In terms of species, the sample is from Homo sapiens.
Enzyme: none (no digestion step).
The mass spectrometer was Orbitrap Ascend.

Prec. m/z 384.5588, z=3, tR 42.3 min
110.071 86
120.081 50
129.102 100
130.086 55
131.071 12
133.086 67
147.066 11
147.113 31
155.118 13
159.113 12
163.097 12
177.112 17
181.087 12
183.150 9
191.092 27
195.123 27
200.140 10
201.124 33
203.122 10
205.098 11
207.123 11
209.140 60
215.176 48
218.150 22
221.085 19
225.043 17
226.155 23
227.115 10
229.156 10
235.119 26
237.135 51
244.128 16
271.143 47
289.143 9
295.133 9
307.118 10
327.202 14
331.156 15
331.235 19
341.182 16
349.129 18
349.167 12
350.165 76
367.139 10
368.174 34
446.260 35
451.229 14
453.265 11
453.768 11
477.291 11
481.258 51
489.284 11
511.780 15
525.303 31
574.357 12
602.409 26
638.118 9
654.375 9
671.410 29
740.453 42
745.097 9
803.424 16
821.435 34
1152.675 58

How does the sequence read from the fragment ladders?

The neutral mass of the precursor (m/z 384.5588, 3+) is 1150.655 Da.

Start at 19.018 (water plus a proton) and follow the y series from the C-terminus:
y1 147.113: +128.095 = K
y2 218.150: +71.037 = A
y3 331.235: +113.085 = L/I
y4 446.260: +115.025 = D
y5 574.357: +128.097 = K
y6 671.410: +97.053 = P
Last y ion to MH+: 480.25 = an unassigned stretch

b ions: N-terminus first, starting mass one proton (1.007):
b2 237.135: +236.128 = maybe H + V; order not shown
b3 368.174: +131.039 = M
b4 481.258: +113.084 = L/I
b? 821.435: +340.177 = an unassigned stretch
Delta (MH+ - H2O - last b): 312.22 = maybe R + R

The steps fix (236.128 Da)MLPKDLAK, where a mass stands for residues that they leave open. L = Leu or Ile.

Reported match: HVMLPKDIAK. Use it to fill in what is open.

Gap 236.128 -> HV (236.127)
Its calculated mass is 1150.653 Da, and the precursor gives 1150.655.

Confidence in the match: firm, 99%
Interpreted peaks:
mz,ion
110.071,imm H
129.102,y1-H2O
130.086,y1-NH3
147.113,y1
200.140,y2-H2O
201.124,y2-NH3
209.140,a2
218.150,y2
226.155,internal PK
237.135,b2
244.128,internal KD
327.202,y6-H2O 2+
331.235,y3
341.182,internal PKD
350.165,b3-H2O
368.174,b3
446.260,y4
453.265,a4
481.258,b4
525.303,internal PKDIA
574.357,y5
671.410,y6
803.424,b7-H2O
821.435,b7